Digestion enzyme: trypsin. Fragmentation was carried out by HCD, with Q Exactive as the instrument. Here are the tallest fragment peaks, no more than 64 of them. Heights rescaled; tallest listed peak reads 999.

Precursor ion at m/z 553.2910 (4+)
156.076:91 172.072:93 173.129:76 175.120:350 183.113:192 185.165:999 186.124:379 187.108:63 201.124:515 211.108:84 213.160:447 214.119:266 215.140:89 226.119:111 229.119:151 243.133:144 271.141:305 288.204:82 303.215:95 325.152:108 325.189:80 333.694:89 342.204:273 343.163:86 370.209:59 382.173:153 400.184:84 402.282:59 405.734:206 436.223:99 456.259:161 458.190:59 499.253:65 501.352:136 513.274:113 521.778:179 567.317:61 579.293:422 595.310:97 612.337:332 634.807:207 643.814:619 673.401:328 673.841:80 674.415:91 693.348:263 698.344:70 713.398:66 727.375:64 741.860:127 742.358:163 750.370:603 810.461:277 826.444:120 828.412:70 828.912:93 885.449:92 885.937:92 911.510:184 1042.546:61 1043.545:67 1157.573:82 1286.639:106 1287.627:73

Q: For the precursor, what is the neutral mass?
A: 2209.135 Da; that is (m/z − 1.00728) times 4.

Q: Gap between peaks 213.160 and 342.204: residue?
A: The distance between the peaks is 129.044, which fits the residue mass of glutamate (E), 129.043.

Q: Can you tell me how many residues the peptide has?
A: Residue count: 20.

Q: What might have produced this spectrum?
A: VIEVNGVNVEDMTHGDVVKR
Reliability: 0.99

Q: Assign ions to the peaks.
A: 172.07 internal NG, 175.12 y1, 185.17 a2, 186.12 internal VN-28, 201.12 internal EV-28, 211.11 internal EV-18, 213.16 b2, 214.12 internal VN, 215.14 internal IE-28, 229.12 internal EV, 243.13 internal IE, 271.14 internal VNG, 303.22 y2, 325.15 internal EVN-18, 342.20 b3, 343.16 internal EVN, 370.21 internal VNGV, 400.18 internal EVNG, 402.28 y3, 405.73 y7^2, 456.26 y8^2, 458.19 internal NVED, 501.35 y4, 521.78 y9^2, 579.29 y10^2, 595.31 b6-17, 612.34 b6, 634.81 y11-18^2, 643.81 y11^2, 673.40 y6, 693.35 y12^2, 741.86 y13-17^2, 742.36 y13-17^2+i, 750.37 y13^2, 810.46 y7, 828.41 y15^2, 828.91 y15^2+i, 911.51 y8, 1042.55 y9, 1043.55 y9+i, 1157.57 y10

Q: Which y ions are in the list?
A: y1, y2, y3, y4, y6, y7, y8, y9, y10, y11, y12, y13 and y15.

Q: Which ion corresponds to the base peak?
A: For m/z 185.165, the assignment is a2: the first 2 residues (VI), charge 1+, minus CO.

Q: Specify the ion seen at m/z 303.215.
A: m/z: 303.215 | Ion: y2 | Description: the last 2 residues (KR), charge 1+

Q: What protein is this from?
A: PDZ domain-containing protein (NEMVEDRAFT_v1g29735, A7S1S4), residues 43 to 62.